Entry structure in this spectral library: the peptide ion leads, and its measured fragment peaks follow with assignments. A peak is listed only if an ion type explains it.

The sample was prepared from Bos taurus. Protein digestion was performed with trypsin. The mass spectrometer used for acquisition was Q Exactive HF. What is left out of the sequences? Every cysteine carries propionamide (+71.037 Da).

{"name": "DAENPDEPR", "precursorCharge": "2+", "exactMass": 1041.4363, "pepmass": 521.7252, "mz": [88.040, 102.055, 159.076, 175.118, 187.071, 213.084, 272.172, 307.151, 316.113, 401.213, 613.294, 727.334], "I": [0.38, 0.28, 0.52, 0.31, 0.70, 0.21, 0.43, 0.20, 0.19, 0.25, 1.00, 0.37], "ion": ["a1", "imm E", "a2", "y1", "b2", "int(PD)", "y2", "y5++", "b3", "y3", "y5", "y6"]}
Certainty: 99%

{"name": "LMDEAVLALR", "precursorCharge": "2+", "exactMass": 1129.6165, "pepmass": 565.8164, "mz": [84.045, 86.097, 102.056, 143.117, 171.113, 175.119, 217.137, 245.131, 284.195, 316.113, 359.238, 360.155, 472.325, 571.392, 642.428, 771.461, 886.493, 1017.526], "I": [0.05, 1.00, 0.06, 0.06, 0.05, 0.11, 0.38, 0.09, 0.05, 0.07, 0.05, 0.06, 0.11, 0.09, 0.15, 0.12, 0.38, 0.06], "ion": ["imm E-H2O", "imm L/I", "imm E", "int(AV-CO)", "int(AV)", "y1", "a2", "b2", "int(AVL)", "int(DEA)", "y3", "b3", "y4", "y5", "y6", "y7", "y8", "y9"]}
Certainty: 99%

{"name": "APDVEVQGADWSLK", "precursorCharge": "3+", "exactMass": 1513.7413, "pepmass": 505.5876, "mz": [129.102, 130.086, 147.113, 159.091, 284.126, 347.233, 383.193, 512.236, 533.309, 611.302, 648.334, 719.372, 776.389], "I": [0.90, 0.22, 0.68, 0.26, 0.21, 0.25, 0.20, 0.67, 0.37, 0.25, 0.33, 0.18, 1.00], "ion": ["y1-H2O", "y1-NH3", "y1", "imm W", "b3", "y3", "b4", "b5", "y4", "b6", "y5", "y6", "y7"]}
Certainty: 99%